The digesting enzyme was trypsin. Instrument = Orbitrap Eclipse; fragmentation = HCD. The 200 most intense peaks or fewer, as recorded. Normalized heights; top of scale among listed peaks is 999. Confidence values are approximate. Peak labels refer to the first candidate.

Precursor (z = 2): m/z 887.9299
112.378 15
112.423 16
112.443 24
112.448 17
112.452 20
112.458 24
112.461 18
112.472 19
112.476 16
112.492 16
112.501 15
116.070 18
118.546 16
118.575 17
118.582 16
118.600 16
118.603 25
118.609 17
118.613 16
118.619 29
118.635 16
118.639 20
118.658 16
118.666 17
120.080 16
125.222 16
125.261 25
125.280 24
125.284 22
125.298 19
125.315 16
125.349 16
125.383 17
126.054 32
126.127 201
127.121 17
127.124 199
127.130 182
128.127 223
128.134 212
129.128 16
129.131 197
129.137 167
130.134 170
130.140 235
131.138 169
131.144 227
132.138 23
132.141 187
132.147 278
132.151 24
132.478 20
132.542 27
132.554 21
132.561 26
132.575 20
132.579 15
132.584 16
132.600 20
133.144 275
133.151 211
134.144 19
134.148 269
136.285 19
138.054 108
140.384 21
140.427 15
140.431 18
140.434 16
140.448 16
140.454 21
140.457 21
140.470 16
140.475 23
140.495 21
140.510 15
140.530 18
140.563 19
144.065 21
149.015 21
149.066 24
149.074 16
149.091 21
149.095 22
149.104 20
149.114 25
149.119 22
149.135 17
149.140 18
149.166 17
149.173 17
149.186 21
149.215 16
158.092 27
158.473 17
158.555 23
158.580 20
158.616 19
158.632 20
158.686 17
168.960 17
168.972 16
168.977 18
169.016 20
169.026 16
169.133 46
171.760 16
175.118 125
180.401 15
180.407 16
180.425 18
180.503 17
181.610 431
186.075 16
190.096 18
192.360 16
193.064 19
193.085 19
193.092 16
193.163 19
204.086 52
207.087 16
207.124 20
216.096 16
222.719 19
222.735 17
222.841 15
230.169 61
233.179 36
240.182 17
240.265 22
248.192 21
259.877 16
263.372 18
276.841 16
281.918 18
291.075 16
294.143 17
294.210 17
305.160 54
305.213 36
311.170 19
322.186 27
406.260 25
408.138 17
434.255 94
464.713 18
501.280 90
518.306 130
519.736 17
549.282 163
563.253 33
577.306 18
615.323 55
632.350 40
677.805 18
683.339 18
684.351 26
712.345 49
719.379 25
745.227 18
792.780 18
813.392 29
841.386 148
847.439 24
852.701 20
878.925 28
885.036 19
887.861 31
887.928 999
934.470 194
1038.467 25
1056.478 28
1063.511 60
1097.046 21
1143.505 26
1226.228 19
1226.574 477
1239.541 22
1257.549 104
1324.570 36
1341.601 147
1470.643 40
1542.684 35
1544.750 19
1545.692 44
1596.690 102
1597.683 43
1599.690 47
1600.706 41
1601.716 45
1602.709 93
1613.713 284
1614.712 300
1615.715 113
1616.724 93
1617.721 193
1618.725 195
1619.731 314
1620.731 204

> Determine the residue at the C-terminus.
Arginine, R.

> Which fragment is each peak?
175.12: y_1
322.19: y_2
518.31: y_4
632.35: y_5
719.38: y_6
847.44: y_7
934.47: y_8
1063.51: y_9
1226.57: y_10
1341.60: y_11
434.26: b_1
549.28: b_2
712.35: b_3
841.39: b_4
1056.48: b_6
1143.51: b_7
1257.55: b_8
158.09: y_1-NH3
305.16: y_2-NH3
501.28: y_4-NH3
615.32: y_5-NH3
1324.57: y_11-NH3
1038.47: b_6-H2O
1239.54: b_8-H2O
406.26: a_1
684.35: a_3
813.39: a_4
878.93: parent-H2O++
887.93: parent++
216.10: internal-SQ
311.17: internal-NPV
408.14: internal-DYE
120.08: immonium F
305.21: tag ion
126.13: tag reporter
127.12: tag reporter
127.12: tag reporter
127.13: tag reporter
128.13: tag reporter
128.13: tag reporter
129.13: tag reporter
129.13: tag reporter
129.14: tag reporter
130.13: tag reporter
130.14: tag reporter
131.14: tag reporter
131.14: tag reporter
132.14: tag reporter
132.14: tag reporter
132.15: tag reporter
132.15: tag reporter
133.14: tag reporter
133.15: tag reporter
134.14: tag reporter
134.15: tag reporter

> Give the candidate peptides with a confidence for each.
[TMTpro]-EDYESQSNPVFR
Confidence: almost certain
Also possible: none found

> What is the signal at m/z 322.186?
m/z 322.186 is labelled y_2, which refers to the last 2 residues (FR), charge 1+.

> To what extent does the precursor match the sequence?
Error in ppm: -2.4 (calculated m/z 887.9320).